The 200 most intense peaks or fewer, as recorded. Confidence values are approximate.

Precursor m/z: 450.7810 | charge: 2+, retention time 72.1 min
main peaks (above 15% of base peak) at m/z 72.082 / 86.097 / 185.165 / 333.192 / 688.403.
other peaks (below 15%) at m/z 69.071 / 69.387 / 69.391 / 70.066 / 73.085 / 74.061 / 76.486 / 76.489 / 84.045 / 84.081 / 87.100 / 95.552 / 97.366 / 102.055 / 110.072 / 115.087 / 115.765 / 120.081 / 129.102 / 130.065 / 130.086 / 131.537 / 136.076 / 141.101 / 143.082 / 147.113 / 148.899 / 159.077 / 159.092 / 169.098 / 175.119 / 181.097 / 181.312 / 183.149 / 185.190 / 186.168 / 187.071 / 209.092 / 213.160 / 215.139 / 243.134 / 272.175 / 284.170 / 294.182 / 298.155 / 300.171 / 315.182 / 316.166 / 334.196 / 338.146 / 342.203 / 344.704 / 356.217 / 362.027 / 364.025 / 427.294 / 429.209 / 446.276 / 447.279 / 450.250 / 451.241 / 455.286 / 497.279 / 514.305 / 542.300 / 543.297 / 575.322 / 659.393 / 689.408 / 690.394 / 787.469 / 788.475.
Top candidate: IVLEIWK 99%
Share of listed intensity explained: 85% | Bond coverage: 6 of 6 | Measured neutral mass: 899.547 Da
Peaks accounted for: 86.097 = L/I immonium; 185.165 = a2; 688.403 = y5; 333.192 = y2; 72.082 = V immonium; 213.160 = b2; 243.134 = LE internal; 446.276 = y3; 356.217 = LEI internal; 689.408 = y5 13C; 787.469 = y6; 147.113 = y1; 575.322 = y4; 159.092 = W immonium; 129.102 = y1-18; 84.081 = K-17 immonium; 342.203 = VLE internal; 102.055 = E immonium; 186.168 = a2 13C; 87.100 = L/I immonium 13C; 300.171 = IW internal; 788.475 = y6 13C; 215.139 = LE-28 internal; 130.086 = y1-17; 316.166 = y2-17; 334.196 = y2 13C; 542.300 = LEIW internal; 455.286 = b4; 272.175 = IW-28 internal; 84.045 = E-18 immonium; 315.182 = y2-18; 447.279 = y3 13C; 73.085 = V immonium 13C; 427.294 = a4; 344.704 = y5(2+)

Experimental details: Taxon: Paracoccus denitrificans SD1. Sample details: material: cells. The peptides come from proteins digested with trypsin. The instrument in this experiment was Orbitrap Exploris 480; ions were fragmented by HCD.